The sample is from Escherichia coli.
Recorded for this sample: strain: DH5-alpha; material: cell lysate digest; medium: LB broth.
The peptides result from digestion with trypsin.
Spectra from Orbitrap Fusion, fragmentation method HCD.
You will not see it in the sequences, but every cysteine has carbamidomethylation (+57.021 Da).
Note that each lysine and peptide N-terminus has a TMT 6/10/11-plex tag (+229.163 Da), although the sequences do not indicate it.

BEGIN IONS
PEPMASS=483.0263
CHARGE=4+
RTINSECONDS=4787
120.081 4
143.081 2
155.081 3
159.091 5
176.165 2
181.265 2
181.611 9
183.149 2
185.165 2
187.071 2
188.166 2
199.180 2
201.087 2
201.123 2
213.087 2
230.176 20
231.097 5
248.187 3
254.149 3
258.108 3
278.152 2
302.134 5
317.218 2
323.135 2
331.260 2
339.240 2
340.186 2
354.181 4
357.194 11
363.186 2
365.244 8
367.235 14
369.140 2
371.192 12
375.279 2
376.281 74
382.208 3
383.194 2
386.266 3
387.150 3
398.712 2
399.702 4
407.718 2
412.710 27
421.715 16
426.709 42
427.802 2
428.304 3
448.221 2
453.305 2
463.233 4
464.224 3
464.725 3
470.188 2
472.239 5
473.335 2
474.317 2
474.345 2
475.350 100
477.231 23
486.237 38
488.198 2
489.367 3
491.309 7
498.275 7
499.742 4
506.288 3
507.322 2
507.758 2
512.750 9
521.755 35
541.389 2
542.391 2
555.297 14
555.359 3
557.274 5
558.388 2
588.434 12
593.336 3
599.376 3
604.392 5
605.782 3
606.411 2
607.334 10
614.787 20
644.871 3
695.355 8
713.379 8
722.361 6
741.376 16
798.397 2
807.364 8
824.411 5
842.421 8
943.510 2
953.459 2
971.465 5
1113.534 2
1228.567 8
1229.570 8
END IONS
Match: HMGWTEAADLIVK
P(correct): 99%
Modifications: only the fixed ones
Molecular formula: C82[13C]8H143N19[15N]2O23S
Theoretical neutral mass: 1928.0595 Da
Protein's organism: Escherichia coli
Order not shown by the fragments: none
Peak assignments:
internal AA: 143.08
Imm-W: 159.09
internal AD: 187.07
internal EA: 201.09
internal TE-H2O: 213.09
internal TE: 231.10
internal AAD: 258.11
b3++: 278.15
internal TEA: 302.13
a1: 339.24
b1: 367.24
b4++: 371.19
y1: 376.28
internal EAAD: 387.15
b5-H2O++: 412.71
b5++: 421.72
y2: 475.35
b6-H2O++: 477.23
b6++: 486.24
b2: 498.28
b7-H2O++: 512.75
b7++: 521.76
b3: 555.30
b8++: 557.27
y3: 588.43
b9-H2O++: 605.78
b9++: 614.79
a4: 713.38
b4: 741.38
b5-H2O: 824.41
b5: 842.42
b6-H2O: 953.46
b6: 971.47
b8: 1113.53
b9: 1228.57
b9 isotope: 1229.57